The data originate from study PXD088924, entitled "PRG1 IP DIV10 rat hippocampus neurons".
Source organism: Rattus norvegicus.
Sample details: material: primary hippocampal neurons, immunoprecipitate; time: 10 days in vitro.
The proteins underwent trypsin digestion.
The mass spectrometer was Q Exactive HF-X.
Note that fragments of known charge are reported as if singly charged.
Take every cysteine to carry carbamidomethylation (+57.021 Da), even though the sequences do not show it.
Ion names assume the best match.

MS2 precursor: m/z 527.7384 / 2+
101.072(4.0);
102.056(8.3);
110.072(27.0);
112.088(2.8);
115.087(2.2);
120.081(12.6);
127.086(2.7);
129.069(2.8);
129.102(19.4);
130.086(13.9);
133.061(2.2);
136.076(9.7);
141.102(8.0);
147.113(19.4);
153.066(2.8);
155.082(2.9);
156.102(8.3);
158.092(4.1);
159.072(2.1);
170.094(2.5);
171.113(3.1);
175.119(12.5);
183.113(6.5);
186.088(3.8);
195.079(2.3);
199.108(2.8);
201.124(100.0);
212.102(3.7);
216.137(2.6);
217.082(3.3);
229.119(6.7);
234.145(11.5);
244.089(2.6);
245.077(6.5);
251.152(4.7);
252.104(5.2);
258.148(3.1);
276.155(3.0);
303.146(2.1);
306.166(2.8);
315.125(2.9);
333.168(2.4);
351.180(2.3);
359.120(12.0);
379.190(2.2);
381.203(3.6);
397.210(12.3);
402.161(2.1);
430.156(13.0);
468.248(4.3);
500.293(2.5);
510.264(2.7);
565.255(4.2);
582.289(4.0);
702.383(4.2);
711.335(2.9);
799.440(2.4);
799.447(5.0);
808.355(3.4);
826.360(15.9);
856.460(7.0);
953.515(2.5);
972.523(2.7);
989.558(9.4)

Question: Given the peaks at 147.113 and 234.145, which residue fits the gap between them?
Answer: The two peaks differ by 87.032; this matches serine (S), residue mass 87.032.

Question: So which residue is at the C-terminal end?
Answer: K (lysine).

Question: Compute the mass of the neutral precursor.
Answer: From (m/z − 1.00728) × 2 we get 1053.462 Da.

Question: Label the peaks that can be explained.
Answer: imm E = 102.056, y1-H2O = 129.102, y1-NH3 = 130.086, imm Y = 136.076, y1 = 147.113, NA-CO internal = 158.092, NA internal = 186.088, a2 = 201.124, y2-H2O = 216.137, DE-CO internal = 217.082, b2 = 229.119, y2 = 234.145, DE internal = 245.077, DEN internal = 359.120, y3 = 397.210, DENA internal = 430.156, y4 = 468.248, y5 = 582.289, y6 = 711.335, y7-H2O = 808.355, y7 = 826.360

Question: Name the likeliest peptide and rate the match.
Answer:
1) DIDENAYSK - very high

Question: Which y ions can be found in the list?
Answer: y1, y2, y3, y4, y5, y6 and y7.

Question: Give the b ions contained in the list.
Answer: b2.

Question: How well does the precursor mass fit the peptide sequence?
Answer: Calculated m/z 527.7380 implies an error of +0.7 ppm.